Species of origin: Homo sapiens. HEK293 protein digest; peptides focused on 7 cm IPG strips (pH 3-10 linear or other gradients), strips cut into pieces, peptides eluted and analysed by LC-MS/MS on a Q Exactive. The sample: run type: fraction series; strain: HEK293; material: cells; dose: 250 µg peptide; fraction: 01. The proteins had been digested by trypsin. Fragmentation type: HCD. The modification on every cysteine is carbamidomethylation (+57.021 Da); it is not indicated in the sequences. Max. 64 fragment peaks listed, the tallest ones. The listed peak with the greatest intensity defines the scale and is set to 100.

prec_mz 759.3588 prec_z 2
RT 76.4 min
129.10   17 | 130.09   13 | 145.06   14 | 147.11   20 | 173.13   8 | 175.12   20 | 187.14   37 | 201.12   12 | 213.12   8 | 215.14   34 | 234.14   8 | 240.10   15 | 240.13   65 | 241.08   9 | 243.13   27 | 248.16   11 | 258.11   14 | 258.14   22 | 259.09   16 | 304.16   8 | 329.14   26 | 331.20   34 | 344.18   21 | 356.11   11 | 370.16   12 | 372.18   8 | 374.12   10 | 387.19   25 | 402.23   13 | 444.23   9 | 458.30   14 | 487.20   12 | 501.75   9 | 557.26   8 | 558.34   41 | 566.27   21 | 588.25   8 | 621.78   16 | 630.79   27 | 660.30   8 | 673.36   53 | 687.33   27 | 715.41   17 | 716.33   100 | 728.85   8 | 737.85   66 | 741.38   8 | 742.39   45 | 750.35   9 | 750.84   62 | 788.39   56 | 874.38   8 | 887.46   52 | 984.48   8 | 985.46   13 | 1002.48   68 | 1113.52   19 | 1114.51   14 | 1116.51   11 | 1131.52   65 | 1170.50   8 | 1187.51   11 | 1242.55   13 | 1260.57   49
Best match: [Carbamyl]-TLEEDVDDRAPSK
Certainty: highly likely, 90%
Lower-ranked matches: -
Modified residues: carbamylation on the N-terminus | Molecular formula: C61H100N18O27 | Error: +1.7 ppm | Explained intensity: 67% | From protein: Nucleolar GTP-binding protein 2 (GNL2, Q13823) | Protein positions: 642-654 | Order not fixed by the main ion series: none
Identified fragments: [(1002.48, "y9"), (240.13, "b2-H2O"), (1131.52, "y10"), (750.84, "parent-NH3++"), (788.39, "y7"), (673.36, "y6"), (887.46, "y8"), (1260.57, "y11"), (558.34, "y5"), (215.14, "int LE-CO"), (331.20, "y3"), (630.79, "y11++"), (687.33, "y12++"), (243.13, "int LE"), (387.19, "b3"), (258.14, "b2"), (566.27, "y10++"), (147.11, "y1"), (1113.52, "y10-H2O"), (129.10, "y1-H2O"), (259.09, "int EE"), (621.78, "y11-H2O++"), (145.06, "b1"), (985.46, "y9-NH3"), (130.09, "y1-NH3"), (1242.55, "y11-H2O"), (402.23, "y4"), (487.20, "int LEED"), (356.11, "int EED-H2O"), (1187.51, "b10"), (374.12, "int EED"), (241.08, "int EE-H2O"), (444.23, "y8++"), (501.75, "y9++"), (750.35, "parent-H2O++"), (557.26, "y10-H2O++"), (234.14, "y2"), (1170.50, "b10-NH3"), (984.48, "y9-H2O"), (372.18, "int LEE")]